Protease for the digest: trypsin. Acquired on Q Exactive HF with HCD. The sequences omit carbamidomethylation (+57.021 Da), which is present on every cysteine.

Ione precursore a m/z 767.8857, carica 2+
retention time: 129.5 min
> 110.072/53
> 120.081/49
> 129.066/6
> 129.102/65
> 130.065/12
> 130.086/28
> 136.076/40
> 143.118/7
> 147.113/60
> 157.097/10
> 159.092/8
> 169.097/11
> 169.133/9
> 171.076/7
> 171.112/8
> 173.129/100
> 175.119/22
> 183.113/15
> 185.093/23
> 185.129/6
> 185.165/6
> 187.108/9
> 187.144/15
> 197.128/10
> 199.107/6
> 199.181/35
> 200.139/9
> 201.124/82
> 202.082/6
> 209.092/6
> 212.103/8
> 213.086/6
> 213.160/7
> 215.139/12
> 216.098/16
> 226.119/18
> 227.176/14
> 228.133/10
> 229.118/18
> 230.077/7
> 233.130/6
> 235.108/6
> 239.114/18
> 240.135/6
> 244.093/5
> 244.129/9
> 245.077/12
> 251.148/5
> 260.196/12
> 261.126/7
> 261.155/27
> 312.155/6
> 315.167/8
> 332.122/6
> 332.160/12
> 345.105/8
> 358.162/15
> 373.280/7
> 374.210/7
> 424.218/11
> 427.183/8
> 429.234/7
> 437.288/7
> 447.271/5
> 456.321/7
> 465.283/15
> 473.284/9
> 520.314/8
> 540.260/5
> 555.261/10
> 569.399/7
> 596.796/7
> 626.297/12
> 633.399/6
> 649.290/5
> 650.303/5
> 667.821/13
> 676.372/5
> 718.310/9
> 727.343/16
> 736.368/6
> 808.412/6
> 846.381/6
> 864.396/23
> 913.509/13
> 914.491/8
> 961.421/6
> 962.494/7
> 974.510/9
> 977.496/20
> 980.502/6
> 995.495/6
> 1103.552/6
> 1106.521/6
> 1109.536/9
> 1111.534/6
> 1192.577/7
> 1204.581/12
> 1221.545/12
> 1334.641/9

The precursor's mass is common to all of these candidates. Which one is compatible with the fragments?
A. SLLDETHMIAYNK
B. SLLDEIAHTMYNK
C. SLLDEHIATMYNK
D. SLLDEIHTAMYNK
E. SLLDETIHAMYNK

Option D. Per candidate, the matched b and y ions number 11 for A, 14 for B, 15 for C, 17 for D and 14 for E.

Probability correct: 0.99
Peak assignments:
* 147.113 = y1
* 261.155 = y2
* 424.218 = y3
* 555.261 = y4
* 626.297 = y5
* 727.343 = y6
* 864.396 = y7
* 977.496 = y8
* 1106.521 = y9
* 1221.545 = y10
* 1334.641 = y11
* 667.821 = y11++
* 201.124 = b2
* 429.234 = b4
* 808.412 = b7
* 980.502 = b9
* 1111.534 = b10
* 129.102 = y1-H2O
* 130.086 = y1-NH3
* 244.129 = y2-NH3
* 846.381 = y7-H2O
* 183.113 = b2-H2O
* 540.260 = b5-H2O
* 962.494 = b9-H2O
* 173.129 = a2
* 229.118 = int(LD)
* 239.114 = int(HT)
* 245.077 = int(DE)
* 251.148 = int(IH)
* 358.162 = int(LDE)
* 110.072 = immonium H
* 136.076 = immonium Y
Likely also present: IITHPNFNGNTLDNDIM(+15.99)LIK (3+, m/z 767.07): b2 227.176, y2 260.196, y3 373.280, b4 465.283, y4 520.314, y5 633.399, b6 676.372